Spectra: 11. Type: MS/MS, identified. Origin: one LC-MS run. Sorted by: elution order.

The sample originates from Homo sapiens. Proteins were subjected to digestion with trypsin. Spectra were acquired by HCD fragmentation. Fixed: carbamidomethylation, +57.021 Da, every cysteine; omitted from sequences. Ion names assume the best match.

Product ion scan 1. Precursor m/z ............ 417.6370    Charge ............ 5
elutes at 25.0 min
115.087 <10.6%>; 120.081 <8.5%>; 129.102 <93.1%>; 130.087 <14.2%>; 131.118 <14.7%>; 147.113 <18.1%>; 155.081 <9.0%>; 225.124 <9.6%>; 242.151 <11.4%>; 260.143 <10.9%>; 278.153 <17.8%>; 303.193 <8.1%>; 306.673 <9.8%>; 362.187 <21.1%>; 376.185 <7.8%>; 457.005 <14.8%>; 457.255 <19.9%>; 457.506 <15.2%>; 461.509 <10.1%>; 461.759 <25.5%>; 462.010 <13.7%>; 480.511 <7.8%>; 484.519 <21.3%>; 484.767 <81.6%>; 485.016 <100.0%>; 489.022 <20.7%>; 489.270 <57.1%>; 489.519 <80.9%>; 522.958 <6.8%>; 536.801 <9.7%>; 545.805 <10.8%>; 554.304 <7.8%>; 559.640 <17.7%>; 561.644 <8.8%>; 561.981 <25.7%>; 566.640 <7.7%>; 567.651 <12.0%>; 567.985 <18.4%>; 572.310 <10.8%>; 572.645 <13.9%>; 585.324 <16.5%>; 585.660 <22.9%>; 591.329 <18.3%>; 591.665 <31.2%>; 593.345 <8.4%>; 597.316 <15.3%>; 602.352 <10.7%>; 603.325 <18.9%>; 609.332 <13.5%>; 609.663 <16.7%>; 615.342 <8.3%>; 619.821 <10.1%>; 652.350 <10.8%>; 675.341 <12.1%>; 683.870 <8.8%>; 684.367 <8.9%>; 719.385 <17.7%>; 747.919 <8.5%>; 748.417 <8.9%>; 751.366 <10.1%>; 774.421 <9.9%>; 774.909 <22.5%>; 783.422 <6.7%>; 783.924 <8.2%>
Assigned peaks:
y1	147.113
y2	278.153
y5++	303.193
y9++	545.805
y10++	602.352
y14+++	567.651
y15+++	591.329
b2	242.151
y1-H2O	129.102
y1-NH3	130.087
y2-H2O	260.143
y9-H2O++	536.801
y10-H2O++	593.345
b2-NH3	225.124
b9-NH3++	489.270
imm F	120.081
y14+++ iso1	567.985
y15+++ iso1	591.665
Top hit: IQAAFRGHIAREEAKKMK (high)
Backbone bonds with an ion: 8 of 17
Order not fixed by the main ion series: I1-Q2, F5-H8, A10-E13, A14-K16

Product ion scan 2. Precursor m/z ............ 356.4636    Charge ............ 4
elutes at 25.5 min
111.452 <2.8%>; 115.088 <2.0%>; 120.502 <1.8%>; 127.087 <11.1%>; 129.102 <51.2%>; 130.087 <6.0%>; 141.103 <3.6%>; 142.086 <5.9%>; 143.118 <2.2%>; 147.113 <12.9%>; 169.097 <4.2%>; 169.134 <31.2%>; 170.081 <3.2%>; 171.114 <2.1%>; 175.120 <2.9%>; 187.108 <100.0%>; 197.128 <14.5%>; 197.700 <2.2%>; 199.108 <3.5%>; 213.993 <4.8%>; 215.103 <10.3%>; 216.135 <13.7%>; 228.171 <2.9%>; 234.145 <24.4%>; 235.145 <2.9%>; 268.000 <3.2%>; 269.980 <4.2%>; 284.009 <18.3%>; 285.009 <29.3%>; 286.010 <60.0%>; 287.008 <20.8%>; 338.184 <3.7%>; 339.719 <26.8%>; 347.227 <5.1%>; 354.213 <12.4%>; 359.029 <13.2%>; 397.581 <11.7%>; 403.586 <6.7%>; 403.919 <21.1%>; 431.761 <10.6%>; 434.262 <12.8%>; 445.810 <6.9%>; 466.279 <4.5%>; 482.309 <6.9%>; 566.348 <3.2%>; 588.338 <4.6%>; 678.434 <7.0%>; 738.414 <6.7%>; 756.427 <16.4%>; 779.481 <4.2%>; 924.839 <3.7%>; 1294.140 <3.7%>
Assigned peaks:
y1	147.113
y2	234.145
y3	347.227
y4	434.262
y6	588.338
y8	756.427
y12+++	403.586
b2	215.103
y1-H2O	129.102
y1-NH3	130.087
y2-H2O	216.135
y8-H2O	738.414
a2	187.108
int. KPAG	354.213
Top hit: DVPVKKPAGPSISK (very high)
Backbone bonds with an ion: 7 of 13
Order not fixed by the main ion series: D1-V2, P3-K6, P7-A8, G9-P10

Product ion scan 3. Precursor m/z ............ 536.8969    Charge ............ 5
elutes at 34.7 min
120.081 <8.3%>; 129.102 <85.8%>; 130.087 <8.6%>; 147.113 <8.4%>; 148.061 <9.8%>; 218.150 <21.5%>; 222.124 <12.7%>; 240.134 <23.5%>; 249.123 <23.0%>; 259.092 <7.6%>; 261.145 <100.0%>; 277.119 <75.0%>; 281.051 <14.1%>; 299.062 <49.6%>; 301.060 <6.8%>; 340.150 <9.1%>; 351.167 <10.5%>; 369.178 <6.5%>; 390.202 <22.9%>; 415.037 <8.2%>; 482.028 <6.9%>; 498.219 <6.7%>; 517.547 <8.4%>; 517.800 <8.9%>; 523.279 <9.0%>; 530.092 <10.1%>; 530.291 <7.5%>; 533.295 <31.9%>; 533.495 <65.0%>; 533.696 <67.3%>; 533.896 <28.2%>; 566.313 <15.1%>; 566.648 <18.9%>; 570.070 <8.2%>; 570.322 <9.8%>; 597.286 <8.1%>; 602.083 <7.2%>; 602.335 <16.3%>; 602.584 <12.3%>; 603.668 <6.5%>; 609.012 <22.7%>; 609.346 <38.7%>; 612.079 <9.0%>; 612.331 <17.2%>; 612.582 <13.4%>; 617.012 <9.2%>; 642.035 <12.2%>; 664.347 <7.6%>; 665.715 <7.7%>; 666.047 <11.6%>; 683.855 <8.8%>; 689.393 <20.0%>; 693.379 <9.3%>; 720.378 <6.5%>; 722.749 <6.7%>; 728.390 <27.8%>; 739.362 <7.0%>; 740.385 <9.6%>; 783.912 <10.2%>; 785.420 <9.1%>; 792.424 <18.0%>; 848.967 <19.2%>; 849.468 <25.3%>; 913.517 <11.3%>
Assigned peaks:
y1	147.113
y2	218.150
y13++	728.390
y14++	792.424
y15++	848.967
y15+++	566.313
y16+++	609.012
y17+++	642.035
y18+++	665.715
y19+++	689.393
y1-H2O	129.102
y1-NH3	130.087
y14-NH3++	783.912
b2-H2O	240.134
b3-H2O	369.178
b4-H2O	498.219
b5-H2O	597.286
b7-H2O	739.362
p-H2O^5	533.295
p-NH3^5	533.495
imm F	120.081
p-NH3^5 iso1	533.696
p-NH3^5 iso2	533.896
y15+++ iso1	566.648
y16+++ iso1	609.346
y18+++ iso1	666.047
y15++ iso1	849.468
Top hit: EKEEVAAVKIQAAFRGHIAREEAK (high)
Backbone bonds with an ion: 9 of 23
Order not fixed by the main ion series: E1-V5, A12-E22

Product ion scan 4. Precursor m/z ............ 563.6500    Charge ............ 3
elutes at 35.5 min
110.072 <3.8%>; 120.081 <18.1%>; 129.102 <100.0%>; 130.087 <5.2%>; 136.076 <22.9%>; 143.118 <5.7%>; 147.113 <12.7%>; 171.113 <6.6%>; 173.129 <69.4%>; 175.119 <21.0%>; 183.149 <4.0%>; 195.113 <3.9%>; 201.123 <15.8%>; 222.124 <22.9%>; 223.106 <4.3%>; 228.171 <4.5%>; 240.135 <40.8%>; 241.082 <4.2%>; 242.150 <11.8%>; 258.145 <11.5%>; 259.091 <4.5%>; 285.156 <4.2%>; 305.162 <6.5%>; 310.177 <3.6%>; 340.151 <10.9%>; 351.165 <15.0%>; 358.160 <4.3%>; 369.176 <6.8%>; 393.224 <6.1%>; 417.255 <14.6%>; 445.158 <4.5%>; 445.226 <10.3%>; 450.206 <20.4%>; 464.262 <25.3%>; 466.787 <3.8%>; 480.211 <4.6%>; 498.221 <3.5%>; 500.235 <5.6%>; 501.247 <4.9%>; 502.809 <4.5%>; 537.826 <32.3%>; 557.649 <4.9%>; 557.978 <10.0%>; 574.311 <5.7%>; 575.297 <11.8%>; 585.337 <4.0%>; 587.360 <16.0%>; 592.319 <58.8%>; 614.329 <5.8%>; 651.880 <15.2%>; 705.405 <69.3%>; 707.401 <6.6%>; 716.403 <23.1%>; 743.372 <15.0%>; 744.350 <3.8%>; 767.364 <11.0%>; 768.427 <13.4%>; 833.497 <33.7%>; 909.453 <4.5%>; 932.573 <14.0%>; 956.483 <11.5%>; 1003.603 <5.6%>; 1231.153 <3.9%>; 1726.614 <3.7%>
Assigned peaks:
y1	175.119
y3	393.224
y4	464.262
y5	592.319
y6	705.405
y7	833.497
y7++	417.255
y8	932.573
y8++	466.787
y9	1003.603
y10++	537.826
y11++	587.360
y12++	651.880
y13++	716.403
b2	258.145
y2-NH3	305.162
y5-NH3	575.297
y13-H2O++	707.401
b2-H2O	240.135
b3-H2O	369.176
b4-H2O	498.221
p-H2O+++	557.649
p-NH3+++	557.978
int. VA-CO	143.118
int. VA	171.113
int. VK	228.171
int. EE-H2O	241.082
int. IQ	242.150
int. EE	259.091
int. EEV-H2O	340.151
int. EEV	358.160
imm F	120.081
Top hit: EKEEVAAVKIQAAFR (very high)
Backbone bonds with an ion: 12 of 14
Order not fixed by the main ion series: E1-K2, A13-F14

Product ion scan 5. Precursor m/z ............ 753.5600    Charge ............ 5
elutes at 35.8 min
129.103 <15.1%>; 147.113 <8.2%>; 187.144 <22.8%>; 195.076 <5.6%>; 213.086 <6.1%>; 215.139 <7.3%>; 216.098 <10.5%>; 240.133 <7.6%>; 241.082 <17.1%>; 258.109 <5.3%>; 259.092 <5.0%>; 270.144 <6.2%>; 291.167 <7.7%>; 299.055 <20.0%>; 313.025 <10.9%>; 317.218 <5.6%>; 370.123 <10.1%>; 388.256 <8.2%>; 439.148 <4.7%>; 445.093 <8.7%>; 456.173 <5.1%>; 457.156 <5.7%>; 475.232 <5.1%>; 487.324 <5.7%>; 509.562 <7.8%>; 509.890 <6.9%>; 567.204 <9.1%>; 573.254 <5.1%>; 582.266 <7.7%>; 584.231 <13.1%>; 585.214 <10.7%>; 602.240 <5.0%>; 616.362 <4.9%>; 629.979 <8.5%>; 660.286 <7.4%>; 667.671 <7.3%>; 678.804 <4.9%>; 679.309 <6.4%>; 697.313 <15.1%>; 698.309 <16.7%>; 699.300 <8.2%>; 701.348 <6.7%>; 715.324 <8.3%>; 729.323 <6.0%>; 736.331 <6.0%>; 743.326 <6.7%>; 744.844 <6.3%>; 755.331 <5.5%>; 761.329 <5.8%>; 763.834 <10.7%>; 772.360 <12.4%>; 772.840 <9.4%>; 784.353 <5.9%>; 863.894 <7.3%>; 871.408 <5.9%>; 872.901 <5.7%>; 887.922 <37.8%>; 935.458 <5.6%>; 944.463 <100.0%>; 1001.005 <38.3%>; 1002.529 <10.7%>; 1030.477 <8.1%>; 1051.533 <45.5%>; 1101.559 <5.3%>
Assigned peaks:
y1	147.113
y3	317.218
y4	388.256
y5	487.324
y6	616.362
b2	241.082
b3	370.123
b4	457.156
b5	585.214
y1-H2O	129.103
y16-H2O++	887.922
y17-H2O++	944.463
y18-H2O++	1001.005
y19-H2O++	1051.533
y20-NH3++	1101.559
b4-H2O	439.148
b5-H2O	567.204
a2	213.086
int. TI-CO	187.144
int. TI	215.139
int. SQ	216.098
int. EE	259.092
Top hit: (-17.03)-QEESQISGKEEETSVTILDSSEEDKEKEEVAAVK (high)
Backbone bonds with an ion: 9 of 33
Order not fixed by the main ion series: Q1-E2, I6-E28, A32-V33

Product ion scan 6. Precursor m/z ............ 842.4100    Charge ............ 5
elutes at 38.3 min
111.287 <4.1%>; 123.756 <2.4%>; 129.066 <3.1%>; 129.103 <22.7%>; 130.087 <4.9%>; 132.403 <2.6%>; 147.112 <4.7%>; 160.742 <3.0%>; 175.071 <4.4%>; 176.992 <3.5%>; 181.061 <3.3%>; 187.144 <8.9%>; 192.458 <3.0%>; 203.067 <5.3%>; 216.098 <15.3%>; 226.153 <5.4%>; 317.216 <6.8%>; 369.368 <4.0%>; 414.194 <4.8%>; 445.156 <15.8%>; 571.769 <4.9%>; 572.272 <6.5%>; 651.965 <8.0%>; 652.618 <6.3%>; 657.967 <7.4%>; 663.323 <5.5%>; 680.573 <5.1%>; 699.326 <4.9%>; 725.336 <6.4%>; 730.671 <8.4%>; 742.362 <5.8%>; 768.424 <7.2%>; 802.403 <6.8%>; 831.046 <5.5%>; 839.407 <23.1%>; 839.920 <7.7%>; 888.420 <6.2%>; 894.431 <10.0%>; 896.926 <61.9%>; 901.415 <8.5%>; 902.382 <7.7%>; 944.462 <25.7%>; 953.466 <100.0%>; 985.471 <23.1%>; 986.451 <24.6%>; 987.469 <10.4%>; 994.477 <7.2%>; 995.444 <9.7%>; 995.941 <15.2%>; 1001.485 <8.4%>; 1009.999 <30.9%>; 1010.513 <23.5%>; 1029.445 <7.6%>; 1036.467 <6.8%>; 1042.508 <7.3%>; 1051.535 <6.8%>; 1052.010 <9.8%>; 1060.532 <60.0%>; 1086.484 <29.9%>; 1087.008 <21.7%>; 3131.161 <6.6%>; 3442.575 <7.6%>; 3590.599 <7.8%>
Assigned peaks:
y1	147.112
y3	317.216
y15++	839.407
y16++	896.926
y17++	953.466
y18++	1009.999
y19++	1060.532
b2	203.067
b9	1029.445
b10++	571.769
b16++	901.415
b18++	995.444
b20+++	730.671
y1-H2O	129.103
y1-NH3	130.087
y16-NH3++	888.420
y17-H2O++	944.462
y18-NH3++	1001.485
y19-H2O++	1051.535
y19-NH3++	1052.010
b13-NH3++	699.326
b18-H2O++	986.451
b19-NH3++	1036.467
a2	175.071
int. SQ	216.098
int. PK	226.153
b10++ iso1	572.272
b18++ iso1	995.941
Top hit: SDPKQEESQISGKEEETSVTILDSSEEDKEKEEVAAVK (high)
Backbone bonds with an ion: 12 of 37
Order not fixed by the main ion series: S1-D2, P3-Q9, S11-E16, T17-S18, S24-A35, A36-V37

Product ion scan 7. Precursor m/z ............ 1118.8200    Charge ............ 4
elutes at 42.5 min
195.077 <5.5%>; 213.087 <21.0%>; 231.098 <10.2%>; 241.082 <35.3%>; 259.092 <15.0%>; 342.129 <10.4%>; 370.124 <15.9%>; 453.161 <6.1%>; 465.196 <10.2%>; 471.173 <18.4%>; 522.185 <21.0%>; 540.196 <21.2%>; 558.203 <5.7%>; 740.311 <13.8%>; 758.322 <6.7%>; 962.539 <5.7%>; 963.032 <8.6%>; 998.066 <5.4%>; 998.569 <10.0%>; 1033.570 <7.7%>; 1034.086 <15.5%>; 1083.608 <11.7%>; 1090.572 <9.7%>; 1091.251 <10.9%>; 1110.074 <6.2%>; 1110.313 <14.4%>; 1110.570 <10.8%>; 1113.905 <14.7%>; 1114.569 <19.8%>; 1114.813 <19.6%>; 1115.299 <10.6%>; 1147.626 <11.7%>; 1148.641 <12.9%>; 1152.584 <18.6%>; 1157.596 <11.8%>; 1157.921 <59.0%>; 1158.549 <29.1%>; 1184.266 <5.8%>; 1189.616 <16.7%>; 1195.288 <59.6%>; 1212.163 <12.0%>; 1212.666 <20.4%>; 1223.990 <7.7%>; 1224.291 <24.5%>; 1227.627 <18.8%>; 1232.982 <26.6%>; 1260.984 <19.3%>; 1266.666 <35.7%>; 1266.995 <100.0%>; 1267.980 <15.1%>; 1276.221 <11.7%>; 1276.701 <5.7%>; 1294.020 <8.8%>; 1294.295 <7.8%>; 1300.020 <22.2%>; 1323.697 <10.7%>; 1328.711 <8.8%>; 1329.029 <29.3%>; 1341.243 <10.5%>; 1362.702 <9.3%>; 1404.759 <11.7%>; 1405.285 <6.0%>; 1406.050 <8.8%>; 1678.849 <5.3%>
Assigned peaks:
y17++	962.539
y18++	998.066
y19++	1033.570
y21++	1147.626
y22++	1212.163
y23++	1276.221
y25++	1404.759
y31+++	1157.596
y32+++	1195.288
y33+++	1232.982
y34+++	1266.666
y36+++	1328.711
b2	259.092
y10-H2O	1148.641
b2-H2O	241.082
b3-H2O	370.124
b4-H2O	471.173
b5-H2O	558.203
b7-H2O	758.322
a2	231.098
p-NH3++++	1114.569
y17++ iso1	963.032
y18++ iso1	998.569
p-NH3++++ iso1	1114.813
y22++ iso1	1212.666
y34+++ iso1	1266.995
Top hit: EEETSVTILDSSEEDKEKEEVAAVKIQAAFRGHIAREEAK (high)
Backbone bonds with an ion: 13 of 39
Order not fixed by the main ion series: E3-T4, S5-V6, D10-D15, K16-E17, E20-V21, V24-K40

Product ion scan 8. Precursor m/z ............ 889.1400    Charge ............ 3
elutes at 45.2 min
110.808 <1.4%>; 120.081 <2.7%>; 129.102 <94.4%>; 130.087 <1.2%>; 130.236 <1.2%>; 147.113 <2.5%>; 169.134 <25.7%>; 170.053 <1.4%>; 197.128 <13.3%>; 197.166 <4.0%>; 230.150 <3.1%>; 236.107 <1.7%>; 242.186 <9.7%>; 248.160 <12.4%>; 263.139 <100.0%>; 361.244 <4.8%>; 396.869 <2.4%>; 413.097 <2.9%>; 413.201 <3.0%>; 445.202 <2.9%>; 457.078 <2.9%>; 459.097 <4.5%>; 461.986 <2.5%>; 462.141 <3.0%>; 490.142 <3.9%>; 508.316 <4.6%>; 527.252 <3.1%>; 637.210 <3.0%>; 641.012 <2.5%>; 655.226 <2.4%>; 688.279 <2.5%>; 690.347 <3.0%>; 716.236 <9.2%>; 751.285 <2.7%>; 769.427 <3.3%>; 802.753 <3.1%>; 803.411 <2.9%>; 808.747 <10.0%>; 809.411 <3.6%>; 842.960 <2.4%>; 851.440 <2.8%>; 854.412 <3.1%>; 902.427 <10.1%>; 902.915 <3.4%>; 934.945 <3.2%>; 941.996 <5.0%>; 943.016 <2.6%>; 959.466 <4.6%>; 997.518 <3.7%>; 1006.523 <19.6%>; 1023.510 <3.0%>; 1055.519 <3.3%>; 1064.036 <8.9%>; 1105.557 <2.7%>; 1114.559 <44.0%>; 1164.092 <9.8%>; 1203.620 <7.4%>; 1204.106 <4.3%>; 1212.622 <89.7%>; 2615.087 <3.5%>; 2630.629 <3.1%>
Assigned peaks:
y1	147.113
y2	248.160
y3	361.244
y4	508.316
y16++	941.996
y17++	1006.523
y18++	1064.036
y19++	1114.559
y20++	1164.092
y21++	1212.622
y21+++	808.747
b2	242.186
y1-H2O	129.102
y1-NH3	130.087
y2-H2O	230.150
y17-H2O++	997.518
y18-NH3++	1055.519
y19-H2O++	1105.557
y21-H2O++	1203.620
y21-NH3++	1204.106
int. PVTD	413.201
imm F	120.081
Top hit: IKPVTDEAQLVYRDETGELFLTK (high)
Backbone bonds with an ion: 10 of 22
Order not fixed by the main ion series: I1-K2, A8-L19

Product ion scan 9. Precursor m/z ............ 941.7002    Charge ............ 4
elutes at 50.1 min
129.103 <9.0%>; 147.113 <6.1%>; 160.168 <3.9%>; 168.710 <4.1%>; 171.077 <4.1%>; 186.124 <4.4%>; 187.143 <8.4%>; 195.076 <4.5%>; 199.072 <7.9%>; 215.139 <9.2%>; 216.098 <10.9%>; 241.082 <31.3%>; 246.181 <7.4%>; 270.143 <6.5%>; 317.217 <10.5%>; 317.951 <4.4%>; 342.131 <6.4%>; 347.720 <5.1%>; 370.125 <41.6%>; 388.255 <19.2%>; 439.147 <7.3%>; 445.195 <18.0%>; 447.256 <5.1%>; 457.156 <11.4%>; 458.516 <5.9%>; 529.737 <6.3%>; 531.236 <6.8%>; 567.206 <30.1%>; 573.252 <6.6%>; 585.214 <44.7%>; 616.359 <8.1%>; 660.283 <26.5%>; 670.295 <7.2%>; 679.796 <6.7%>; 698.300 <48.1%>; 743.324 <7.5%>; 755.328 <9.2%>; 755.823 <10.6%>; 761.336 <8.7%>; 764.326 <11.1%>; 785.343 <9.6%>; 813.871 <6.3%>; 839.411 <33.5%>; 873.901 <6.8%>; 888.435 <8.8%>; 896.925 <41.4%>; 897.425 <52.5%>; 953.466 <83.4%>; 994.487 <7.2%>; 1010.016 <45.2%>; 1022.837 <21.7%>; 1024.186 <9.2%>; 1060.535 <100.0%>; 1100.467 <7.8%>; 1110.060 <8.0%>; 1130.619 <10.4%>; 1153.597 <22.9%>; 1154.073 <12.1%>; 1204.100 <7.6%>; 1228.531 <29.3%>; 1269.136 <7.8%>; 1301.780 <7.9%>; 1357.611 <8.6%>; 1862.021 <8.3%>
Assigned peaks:
y1	147.113
y2	246.181
y3	317.217
y4	388.255
y6	616.359
y15++	839.411
y16++	896.925
y17++	953.466
y18++	1010.016
y19++	1060.535
y20++	1110.060
y21++	1153.597
y22++	1204.100
y28+++	1022.837
b2	241.082
b3	370.125
b4	457.156
b5	585.214
b6	698.300
b7	785.343
b11	1228.531
y1-H2O	129.103
b4-H2O	439.147
b5-H2O	567.206
b12-H2O++	670.295
b14-H2O++	764.326
b15-H2O++	813.871
a3	342.131
int. GK	186.124
int. TI-CO	187.143
int. TI	215.139
int. SQ	216.098
y16++ iso1	897.425
Top hit: (-17.03)-QEESQISGKEEETSVTILDSSEEDKEKEEVAAVK (very high)
Backbone bonds with an ion: 20 of 33
Order not fixed by the main ion series: Q1-E2, G8-E11, S20-E28, E29-V30

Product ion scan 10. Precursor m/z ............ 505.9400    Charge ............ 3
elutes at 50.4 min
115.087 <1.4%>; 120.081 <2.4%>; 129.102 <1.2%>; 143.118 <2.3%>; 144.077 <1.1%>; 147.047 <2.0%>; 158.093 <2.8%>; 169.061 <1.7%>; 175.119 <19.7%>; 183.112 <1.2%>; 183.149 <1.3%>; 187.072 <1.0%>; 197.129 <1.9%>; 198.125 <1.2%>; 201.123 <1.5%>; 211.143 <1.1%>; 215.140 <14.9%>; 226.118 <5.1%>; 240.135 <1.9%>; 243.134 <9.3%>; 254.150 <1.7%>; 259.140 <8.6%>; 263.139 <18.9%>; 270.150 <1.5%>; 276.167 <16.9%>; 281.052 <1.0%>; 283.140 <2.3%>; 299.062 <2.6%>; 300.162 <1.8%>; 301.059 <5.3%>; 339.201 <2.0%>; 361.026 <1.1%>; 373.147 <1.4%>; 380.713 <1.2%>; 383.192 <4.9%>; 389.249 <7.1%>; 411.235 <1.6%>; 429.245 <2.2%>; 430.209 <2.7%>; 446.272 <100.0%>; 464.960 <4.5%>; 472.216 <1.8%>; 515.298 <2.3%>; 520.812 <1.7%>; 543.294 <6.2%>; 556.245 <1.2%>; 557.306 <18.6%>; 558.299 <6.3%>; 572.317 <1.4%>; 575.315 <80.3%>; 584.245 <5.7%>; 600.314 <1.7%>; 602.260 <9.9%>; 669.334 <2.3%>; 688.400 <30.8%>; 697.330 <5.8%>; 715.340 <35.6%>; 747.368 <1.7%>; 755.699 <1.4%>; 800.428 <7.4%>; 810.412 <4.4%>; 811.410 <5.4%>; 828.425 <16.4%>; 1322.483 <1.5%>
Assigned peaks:
y1	175.119
y2	276.167
y3	389.249
y4	446.272
y5	575.315
y6	688.400
b2	211.143
b3	339.201
b5	543.294
b6	600.314
b7	715.340
b8	828.425
y1-NH3	158.093
y2-NH3	259.140
y4-NH3	429.245
y5-H2O	557.306
b7-H2O	697.330
b8-H2O	810.412
a2	183.149
a5	515.298
a6	572.317
a8	800.428
int. EG-H2O	169.061
int. EG	187.072
int. LT-H2O	197.129
int. PQ-CO	198.125
int. LT	215.140
int. PQ	226.118
int. LE	243.134
int. PQG	283.140
int. PQGF	430.209
int. PQGFGN(+0.98)	602.260
imm F	120.081
Top hit: IPQGFGN(+0.98)LLEGLTR (high)
Backbone bonds with an ion: 11 of 13
Order not fixed by the main ion series: I1-P2, G4-F5

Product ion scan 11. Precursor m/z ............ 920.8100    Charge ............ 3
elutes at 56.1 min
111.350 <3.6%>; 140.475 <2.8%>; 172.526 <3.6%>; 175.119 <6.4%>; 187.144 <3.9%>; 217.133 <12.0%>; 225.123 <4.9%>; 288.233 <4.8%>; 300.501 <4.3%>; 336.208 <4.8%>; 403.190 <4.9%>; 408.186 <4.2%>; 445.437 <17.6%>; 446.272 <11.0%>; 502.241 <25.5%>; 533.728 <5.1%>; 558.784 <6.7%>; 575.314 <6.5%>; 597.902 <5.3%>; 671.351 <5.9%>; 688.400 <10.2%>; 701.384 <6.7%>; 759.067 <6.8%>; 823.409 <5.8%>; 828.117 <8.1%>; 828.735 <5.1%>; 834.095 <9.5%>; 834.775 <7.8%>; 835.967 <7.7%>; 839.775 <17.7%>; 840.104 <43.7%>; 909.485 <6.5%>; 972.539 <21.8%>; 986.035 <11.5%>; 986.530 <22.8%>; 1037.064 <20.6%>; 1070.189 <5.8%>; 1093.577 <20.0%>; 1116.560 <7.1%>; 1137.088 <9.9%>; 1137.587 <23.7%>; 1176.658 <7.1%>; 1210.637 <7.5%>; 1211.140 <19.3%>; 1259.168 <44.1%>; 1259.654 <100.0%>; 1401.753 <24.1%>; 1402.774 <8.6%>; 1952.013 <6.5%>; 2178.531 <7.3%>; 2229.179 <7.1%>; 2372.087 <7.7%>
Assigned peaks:
y1	175.119
y4	446.272
y5	575.314
y6	688.400
y9	972.539
y11	1176.658
y13	1401.753
y13++	701.384
y15++	835.967
y17++	986.035
y20++	1137.088
y21++	1210.637
y22++	1259.168
y22+++	839.775
b19++	1093.577
b11-H2O++	671.351
y22+++ iso1	840.104
y17++ iso1	986.530
y20++ iso1	1137.587
y21++ iso1	1211.140
Top hit: (+43.01)-SIPFSNTHYRIPQGFGNLLEGLTR (very high)
Backbone bonds with an ion: 12 of 23
Order not fixed by the main ion series: S1-I2, S5-T7, H8-Y9, R10-I11, P12-Q13, G14-F15, G16-L18, G21-T23